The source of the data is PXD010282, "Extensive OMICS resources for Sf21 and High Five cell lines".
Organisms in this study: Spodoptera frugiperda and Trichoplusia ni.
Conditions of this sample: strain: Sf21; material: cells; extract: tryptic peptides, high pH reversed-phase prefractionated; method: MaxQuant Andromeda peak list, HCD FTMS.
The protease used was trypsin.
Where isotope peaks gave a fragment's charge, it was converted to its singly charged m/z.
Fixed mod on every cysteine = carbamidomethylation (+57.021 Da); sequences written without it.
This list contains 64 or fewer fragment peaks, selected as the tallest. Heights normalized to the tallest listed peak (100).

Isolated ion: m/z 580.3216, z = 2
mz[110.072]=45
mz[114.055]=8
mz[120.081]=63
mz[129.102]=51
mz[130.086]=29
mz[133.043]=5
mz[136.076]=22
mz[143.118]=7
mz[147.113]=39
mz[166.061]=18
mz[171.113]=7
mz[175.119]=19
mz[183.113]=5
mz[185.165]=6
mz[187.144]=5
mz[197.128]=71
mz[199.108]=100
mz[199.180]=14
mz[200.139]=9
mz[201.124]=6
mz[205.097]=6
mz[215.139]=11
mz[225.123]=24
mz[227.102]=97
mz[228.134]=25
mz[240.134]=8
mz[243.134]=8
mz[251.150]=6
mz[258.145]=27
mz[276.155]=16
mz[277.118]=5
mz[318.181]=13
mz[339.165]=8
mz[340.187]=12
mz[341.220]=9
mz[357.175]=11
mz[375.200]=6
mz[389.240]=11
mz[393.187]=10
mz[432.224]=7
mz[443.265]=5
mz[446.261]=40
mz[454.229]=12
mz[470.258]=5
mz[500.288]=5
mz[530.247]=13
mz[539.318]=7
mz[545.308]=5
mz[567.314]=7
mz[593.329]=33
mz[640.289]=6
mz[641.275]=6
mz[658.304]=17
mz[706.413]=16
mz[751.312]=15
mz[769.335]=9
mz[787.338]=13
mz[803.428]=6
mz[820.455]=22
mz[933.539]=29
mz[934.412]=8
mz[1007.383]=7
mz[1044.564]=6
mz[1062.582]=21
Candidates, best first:
1. PELNLFGLEK | 99%
Mods: none; Monoisotopic mass: 1158.6285 Da; Precursor mass error: +0.1 ppm; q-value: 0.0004; Neutral mass: 1158.629 Da; Residues whose order the peaks leave open: none
Peak identities:
120.08 → F immonium
129.10 → y1-18
130.09 → y1-17
143.12 → internal GL-28
147.11 → y1
171.11 → internal GL
199.11 → a2
200.14 → internal LN-28
205.10 → internal FG
215.14 → internal EL-28
225.12 → internal EL-18
227.10 → b2
228.13 → internal LN
243.13 → internal EL
258.15 → y2-18
276.16 → y2
318.18 → internal LFG
339.17 → internal ELN-18
340.19 → b3
341.22 → internal LNL
357.18 → internal ELN
375.20 → internal NLF
389.24 → y3
432.22 → internal NLFG
446.26 → y4
454.23 → b4
470.26 → internal ELNL
539.32 → a5
567.31 → b5
593.33 → y5
706.41 → y6
803.43 → y7-17
820.46 → y7
933.54 → y8
1044.56 → y9-18
1062.58 → y9